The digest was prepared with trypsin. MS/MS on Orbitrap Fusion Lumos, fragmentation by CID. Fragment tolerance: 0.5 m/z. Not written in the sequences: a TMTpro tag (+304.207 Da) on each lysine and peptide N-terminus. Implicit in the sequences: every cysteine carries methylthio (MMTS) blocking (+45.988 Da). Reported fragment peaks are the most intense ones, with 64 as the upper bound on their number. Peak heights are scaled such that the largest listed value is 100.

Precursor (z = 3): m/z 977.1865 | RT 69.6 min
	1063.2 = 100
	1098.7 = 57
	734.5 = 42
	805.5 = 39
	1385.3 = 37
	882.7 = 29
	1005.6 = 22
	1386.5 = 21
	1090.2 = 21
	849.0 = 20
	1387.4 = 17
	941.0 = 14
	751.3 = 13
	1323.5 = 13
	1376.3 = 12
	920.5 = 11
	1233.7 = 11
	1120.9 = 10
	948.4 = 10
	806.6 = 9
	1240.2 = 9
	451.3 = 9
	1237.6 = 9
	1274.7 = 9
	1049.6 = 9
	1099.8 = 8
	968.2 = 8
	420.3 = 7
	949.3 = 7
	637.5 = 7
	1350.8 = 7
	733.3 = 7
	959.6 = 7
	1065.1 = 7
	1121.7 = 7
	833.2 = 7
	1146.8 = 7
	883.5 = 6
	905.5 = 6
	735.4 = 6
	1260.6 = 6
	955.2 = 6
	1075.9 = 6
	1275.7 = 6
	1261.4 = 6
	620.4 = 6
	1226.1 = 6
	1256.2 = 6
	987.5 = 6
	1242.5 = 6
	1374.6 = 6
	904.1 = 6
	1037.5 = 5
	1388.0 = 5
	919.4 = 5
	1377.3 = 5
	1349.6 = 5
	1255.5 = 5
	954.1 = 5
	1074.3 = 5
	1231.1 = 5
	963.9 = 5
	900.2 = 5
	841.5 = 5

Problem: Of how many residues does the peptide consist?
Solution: 18 residues in total.

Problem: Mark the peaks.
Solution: 451.3 y1+ +K, 637.5 y2+ +W, 734.5 y3+ +P, 805.5 y4+ +A, 920.5 y5+ +D, 1049.6 y6+ +E, 1233.7 y8+ +LA, 420.3 b1+ +D, 751.3 b4+ +AEM, 919.4 b6+ +PA, 849.0 b10++, 905.5 b11++ +L, 941.0 b12++ +A, 1005.6 b13++ +E, 1063.2 b14++ +D, 1098.7 b15++ +A, 1240.2 b17++ +PW, 733.3 b4-H2O+, 1231.1 b17-H2O++, 735.4 y3+ iso1, 806.6 y4+ iso1

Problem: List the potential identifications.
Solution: DAEMPATEKDLAEDAPWK, almost certain

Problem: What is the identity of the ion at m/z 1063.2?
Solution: That peak, m/z 1063.2, is b14++: the first 14 residues (DAEMPATEKDLAED), charge 2+.

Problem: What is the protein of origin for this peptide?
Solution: Filamin-A (FLNA, P21333), residues 25 to 42.